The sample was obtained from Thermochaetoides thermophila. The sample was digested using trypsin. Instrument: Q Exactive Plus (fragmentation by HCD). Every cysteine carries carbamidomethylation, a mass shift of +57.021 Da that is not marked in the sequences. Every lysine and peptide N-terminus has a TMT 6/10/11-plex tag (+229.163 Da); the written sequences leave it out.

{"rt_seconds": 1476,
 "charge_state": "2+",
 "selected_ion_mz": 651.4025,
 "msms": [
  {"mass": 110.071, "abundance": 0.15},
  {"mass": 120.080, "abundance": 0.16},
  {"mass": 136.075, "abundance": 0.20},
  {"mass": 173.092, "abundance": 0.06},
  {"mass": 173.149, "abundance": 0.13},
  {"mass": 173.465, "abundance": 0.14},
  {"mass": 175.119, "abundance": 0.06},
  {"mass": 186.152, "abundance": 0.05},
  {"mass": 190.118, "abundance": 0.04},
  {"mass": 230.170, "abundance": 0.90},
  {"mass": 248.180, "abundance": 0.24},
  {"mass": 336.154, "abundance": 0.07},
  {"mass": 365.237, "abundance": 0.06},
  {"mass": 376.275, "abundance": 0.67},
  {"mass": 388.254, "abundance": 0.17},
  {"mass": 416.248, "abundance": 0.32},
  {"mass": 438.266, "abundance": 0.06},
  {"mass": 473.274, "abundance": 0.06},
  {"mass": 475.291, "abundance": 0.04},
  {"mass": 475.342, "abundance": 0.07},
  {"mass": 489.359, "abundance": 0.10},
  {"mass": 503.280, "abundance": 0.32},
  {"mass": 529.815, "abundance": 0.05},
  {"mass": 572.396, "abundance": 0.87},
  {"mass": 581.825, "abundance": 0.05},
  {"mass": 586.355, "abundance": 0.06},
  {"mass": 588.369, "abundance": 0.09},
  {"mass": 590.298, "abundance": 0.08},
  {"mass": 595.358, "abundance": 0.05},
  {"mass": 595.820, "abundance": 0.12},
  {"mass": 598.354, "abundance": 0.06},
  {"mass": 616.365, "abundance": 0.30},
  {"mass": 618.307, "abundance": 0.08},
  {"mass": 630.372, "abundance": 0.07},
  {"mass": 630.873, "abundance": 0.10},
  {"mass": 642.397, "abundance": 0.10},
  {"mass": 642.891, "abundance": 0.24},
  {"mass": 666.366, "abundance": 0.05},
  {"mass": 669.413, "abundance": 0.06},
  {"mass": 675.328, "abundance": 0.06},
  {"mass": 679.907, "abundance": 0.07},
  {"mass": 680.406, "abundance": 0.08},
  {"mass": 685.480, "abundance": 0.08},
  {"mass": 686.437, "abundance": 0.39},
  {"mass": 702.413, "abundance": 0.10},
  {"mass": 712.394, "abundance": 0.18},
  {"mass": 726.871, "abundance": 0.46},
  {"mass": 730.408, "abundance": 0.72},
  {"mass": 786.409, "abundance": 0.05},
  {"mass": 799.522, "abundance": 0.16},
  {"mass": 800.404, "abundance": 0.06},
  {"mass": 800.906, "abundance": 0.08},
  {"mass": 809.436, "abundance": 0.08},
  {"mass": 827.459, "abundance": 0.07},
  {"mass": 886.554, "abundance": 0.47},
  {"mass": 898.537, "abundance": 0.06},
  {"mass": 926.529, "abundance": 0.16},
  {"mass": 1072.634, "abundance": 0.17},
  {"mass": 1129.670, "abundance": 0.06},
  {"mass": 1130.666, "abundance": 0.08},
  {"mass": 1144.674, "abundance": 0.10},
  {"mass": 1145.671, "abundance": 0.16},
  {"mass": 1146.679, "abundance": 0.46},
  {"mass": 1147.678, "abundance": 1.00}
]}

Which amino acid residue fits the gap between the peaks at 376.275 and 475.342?
The observed gap, 99.067, agrees with the residue mass of valine (V), 99.068.

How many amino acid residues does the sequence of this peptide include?
The peptide is 7 residues long.

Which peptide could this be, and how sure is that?
* WSLNPVK: near certain

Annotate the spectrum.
{"whole tag": 230.170, "y1": 376.275, "a1": 388.254, "b1": 416.248, "a2": 475.291, "y2": 475.342, "b2": 503.280, "y3": 572.396, "a3": 588.369, "b3-H2O": 598.354, "b3": 616.365, "precursor-H2O++": 642.397, "precursor-NH3++": 642.891, "y4-NH3": 669.413, "y4": 686.437, "a4": 702.413, "b4-H2O": 712.394, "b4": 730.408, "y5": 799.522, "b5": 827.459, "y6": 886.554, "a6": 898.537, "b6": 926.529}

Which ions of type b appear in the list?
b1, b2, b3, b4, b5 and b6.

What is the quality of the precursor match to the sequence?
Against the calculated m/z of 651.4027, the error is -0.3 ppm.

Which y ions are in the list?
y1, y2, y3, y4, y5 and y6.

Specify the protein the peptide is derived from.
Peptide transporter-like protein (CTHT_0062400, G0SE47, Chaetomium thermophilum), residues 317 to 323.